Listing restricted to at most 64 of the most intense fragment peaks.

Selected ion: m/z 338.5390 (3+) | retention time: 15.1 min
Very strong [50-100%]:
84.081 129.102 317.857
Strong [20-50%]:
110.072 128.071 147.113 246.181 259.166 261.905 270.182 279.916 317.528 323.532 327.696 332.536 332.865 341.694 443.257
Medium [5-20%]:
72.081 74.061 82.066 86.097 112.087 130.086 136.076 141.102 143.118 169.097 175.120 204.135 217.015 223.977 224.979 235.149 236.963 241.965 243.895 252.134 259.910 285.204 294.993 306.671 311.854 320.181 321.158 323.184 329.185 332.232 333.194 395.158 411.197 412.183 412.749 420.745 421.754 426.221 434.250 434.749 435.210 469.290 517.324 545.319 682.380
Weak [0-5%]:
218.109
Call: RKPYHK[Carbamidomethyl]K (leaning, 75%)
What each peak is: y1++ = 74.06, imm(K-NH3) = 84.08, imm(H) = 110.07, imm(R-NH3) = 112.09, y1-H2O = 129.10, y1-NH3 = 130.09, imm(Y) = 136.08, y1 = 147.11, y3++ = 235.15, b2 = 285.20, y2 = 332.23, prec-H2O+++ = 332.54, prec-NH3+++ = 332.87, b5++ = 341.69, y6-NH3++ = 420.75, b6++ = 434.25, b6++ isotope = 434.75, y3 = 469.29, a4 = 517.32, b4 = 545.32, b5 = 682.38

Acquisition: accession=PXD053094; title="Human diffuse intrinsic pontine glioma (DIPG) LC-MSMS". The sample is from Homo sapiens. Experimental condition: material: anti-Flag immunoprecipitate from whole-cell lysate; extract: Flag affinity pull-down, SDS-PAGE gel bands. Proteolytic enzyme: trypsin. Fragmentation: HCD; instrument: Q Exactive HF.